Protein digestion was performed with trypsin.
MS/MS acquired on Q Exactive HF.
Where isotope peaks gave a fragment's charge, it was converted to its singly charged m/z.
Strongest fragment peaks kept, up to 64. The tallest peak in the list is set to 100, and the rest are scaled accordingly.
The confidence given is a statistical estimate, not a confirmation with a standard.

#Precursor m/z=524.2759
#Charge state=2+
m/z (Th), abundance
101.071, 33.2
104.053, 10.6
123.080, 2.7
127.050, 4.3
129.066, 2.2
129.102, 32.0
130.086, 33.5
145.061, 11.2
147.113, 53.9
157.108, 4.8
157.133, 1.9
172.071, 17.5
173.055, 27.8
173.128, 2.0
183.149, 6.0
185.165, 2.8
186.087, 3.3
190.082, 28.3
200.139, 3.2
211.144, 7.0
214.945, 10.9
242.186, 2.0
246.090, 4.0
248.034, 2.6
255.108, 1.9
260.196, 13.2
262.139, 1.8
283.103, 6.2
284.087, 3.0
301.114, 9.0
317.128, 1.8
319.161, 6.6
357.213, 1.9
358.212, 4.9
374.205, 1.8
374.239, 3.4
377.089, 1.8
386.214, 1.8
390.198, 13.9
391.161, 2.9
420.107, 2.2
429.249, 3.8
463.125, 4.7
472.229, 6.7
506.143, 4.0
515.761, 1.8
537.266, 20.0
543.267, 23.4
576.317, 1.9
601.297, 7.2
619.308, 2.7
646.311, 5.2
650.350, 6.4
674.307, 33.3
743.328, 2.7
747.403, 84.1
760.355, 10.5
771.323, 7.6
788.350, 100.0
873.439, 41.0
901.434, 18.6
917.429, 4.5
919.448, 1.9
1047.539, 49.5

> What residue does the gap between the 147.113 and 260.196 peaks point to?
The peaks are 113.083 apart, matching leucine or isoleucine (L/I) with residue mass 113.084.

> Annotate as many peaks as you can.
104.053: immonium M
129.102: y1-H2O
130.086: y1-NH3
147.113: y1
242.186: y2-H2O
246.090: internal MN
260.196: y2
317.128: internal AMN
357.213: y3-NH3
374.239: y3
472.229: b3
515.761: parent-NH3(2+)
543.267: b4
576.317: y5
646.311: a5
674.307: b5
760.355: a6
771.323: b6-NH3
788.350: b6
873.439: a7
901.434: b7
1047.539: parent

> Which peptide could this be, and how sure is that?
RWEAMNIK (0.99)